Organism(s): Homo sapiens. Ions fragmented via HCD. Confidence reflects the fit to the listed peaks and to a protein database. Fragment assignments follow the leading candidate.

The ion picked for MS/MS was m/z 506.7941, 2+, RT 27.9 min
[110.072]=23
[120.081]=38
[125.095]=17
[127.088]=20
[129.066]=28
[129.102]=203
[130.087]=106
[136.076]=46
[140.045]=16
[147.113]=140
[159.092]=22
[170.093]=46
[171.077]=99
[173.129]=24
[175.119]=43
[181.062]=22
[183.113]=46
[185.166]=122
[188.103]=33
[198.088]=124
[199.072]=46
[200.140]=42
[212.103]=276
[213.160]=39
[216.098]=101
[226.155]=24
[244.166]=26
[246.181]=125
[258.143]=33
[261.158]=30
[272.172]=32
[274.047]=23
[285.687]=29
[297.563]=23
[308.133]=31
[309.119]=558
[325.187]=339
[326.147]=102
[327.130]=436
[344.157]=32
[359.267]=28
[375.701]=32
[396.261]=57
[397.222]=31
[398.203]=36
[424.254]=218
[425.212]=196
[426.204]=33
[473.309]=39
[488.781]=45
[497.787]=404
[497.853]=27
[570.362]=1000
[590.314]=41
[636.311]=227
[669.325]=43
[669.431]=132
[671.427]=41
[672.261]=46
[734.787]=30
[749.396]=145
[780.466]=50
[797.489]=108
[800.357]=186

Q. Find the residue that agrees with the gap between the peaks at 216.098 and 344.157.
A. The gap is 128.059, which matches glutamine (Q), residue mass 128.059.

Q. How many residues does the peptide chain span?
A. Number of residues: 9.

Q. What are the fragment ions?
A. 129.10 [y(1)-H2O]; 130.09 [y(1)-NH3]; 147.11 [y(1)]; 185.17 [internal IV-CO]; 188.10 [a(2)]; 198.09 [b(2)-H2O]; 199.07 [b(2)-NH3]; 212.10 [internal PN]; 213.16 [internal IV]; 216.10 [b(2)]; 246.18 [y(2)]; 285.69 [y(5)++]; 325.19 [internal QVP]; 326.15 [b(3)-H2O]; 327.13 [b(3)-NH3]; 344.16 [b(3)]; 359.27 [y(3)]; 424.25 [internal VPNI]; 425.21 [b(4)-H2O]; 473.31 [y(4)]; 497.79 [prec-H2O++]; 570.36 [y(5)]; 636.31 [b(6)-H2O]; 669.43 [y(6)]; 749.40 [b(7)-H2O]; 780.47 [y(7)-NH3]; 797.49 [y(7)]

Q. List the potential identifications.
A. {"QSQVPNIVK": "very high"}

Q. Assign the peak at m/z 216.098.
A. Assignment for m/z 216.098: b(2), i.e. the first 2 residues (QS), charge 1+.

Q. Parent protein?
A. Cullin-associated NEDD8-dissociated protein 1 (CAND1, Q86VP6), residues 429 to 437.